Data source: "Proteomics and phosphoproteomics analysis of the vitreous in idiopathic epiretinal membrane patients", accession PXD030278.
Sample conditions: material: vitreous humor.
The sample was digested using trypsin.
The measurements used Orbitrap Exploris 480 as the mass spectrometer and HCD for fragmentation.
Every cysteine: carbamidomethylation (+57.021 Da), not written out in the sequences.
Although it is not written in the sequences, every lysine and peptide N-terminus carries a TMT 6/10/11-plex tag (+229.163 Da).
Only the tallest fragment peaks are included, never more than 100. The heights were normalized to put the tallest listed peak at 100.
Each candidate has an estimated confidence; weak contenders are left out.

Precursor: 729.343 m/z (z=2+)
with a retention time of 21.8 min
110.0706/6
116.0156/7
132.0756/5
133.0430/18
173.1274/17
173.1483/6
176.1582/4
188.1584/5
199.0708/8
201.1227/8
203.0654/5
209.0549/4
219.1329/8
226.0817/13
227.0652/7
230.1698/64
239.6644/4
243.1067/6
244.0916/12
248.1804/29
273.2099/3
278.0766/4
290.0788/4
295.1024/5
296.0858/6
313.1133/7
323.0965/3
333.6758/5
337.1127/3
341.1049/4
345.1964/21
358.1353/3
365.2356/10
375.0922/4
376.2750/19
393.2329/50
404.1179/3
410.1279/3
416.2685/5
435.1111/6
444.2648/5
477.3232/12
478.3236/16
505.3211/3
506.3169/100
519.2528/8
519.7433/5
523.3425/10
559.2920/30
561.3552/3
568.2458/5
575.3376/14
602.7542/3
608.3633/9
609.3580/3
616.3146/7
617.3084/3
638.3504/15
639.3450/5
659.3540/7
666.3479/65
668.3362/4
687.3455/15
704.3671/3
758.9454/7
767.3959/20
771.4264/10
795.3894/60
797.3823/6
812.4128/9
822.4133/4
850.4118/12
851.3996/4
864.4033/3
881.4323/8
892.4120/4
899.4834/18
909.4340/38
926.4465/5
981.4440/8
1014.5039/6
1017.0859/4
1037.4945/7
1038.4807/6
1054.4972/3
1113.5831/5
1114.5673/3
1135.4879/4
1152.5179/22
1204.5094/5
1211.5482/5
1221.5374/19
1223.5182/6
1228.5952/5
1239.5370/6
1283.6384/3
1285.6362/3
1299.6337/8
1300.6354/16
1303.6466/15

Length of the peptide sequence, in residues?
The peptide has 10 residues.

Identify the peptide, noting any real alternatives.
YICENQDSIS
Estimated probability: 0.99

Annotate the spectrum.
219.1329 y2+; 393.2329 b1+; 506.3169 b2+; 666.3479 b3+; 795.3894 b4+; 909.4340 b5+; 1037.4945 b6+; 1152.5179 b7+; 201.1227 y2-H2O+; 892.4120 b5-NH3+; 1135.4879 b7-NH3+; 1221.5374 b8-H2O+; 365.2356 a1+; 478.3236 a2+; 638.3504 a3+; 767.3959 a4+; 881.4323 a5+; 358.1353 int. NQD; 133.0430 immonium C(cam); 230.1698 whole tag